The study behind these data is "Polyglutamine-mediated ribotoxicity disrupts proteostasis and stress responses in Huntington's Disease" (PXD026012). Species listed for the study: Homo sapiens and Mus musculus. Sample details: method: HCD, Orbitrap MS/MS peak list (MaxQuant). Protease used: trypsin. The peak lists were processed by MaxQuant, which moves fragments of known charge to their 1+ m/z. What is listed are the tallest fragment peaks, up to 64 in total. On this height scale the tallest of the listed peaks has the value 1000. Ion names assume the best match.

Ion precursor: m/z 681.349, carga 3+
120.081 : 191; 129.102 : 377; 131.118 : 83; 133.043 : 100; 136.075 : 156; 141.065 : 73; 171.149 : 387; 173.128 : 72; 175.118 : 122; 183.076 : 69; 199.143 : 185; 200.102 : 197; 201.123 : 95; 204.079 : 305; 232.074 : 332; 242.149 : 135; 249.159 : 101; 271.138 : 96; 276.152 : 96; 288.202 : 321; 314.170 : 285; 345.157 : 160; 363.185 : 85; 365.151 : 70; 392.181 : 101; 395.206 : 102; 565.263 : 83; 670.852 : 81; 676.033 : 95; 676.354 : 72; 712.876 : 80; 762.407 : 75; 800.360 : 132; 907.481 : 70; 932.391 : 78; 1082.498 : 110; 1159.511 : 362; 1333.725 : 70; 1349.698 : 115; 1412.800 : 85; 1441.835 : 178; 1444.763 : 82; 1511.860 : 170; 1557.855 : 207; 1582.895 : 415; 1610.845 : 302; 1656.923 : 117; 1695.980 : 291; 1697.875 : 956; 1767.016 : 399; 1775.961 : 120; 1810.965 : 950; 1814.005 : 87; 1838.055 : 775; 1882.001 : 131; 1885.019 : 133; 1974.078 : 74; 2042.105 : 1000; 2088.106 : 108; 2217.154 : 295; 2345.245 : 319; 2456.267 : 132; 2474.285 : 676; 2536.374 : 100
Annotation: y_1 at 175.118; y_2 at 288.202; y_11^2 at 712.876; y_12^2 at 762.407; y_13 at 1610.845; y_14 at 1697.875; y_15 at 1810.965; y_16 at 1882.001; b_2 at 232.074; b_3 at 345.157; a_1 at 133.043; a_2 at 204.079; internal-DIY at 392.181; imm(Y) at 136.075
Proposed sequence: C[Carbamidomethyl]ALSSVDIYRTPLYDLR (very strong)
Molecular formula: C90H144N24O28S; Matched intensity: 30%; Bonds covered: 8 of 16; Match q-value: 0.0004; Precursor neutral mass: 2041.025 Da; Stretches of unproven order: D7-D15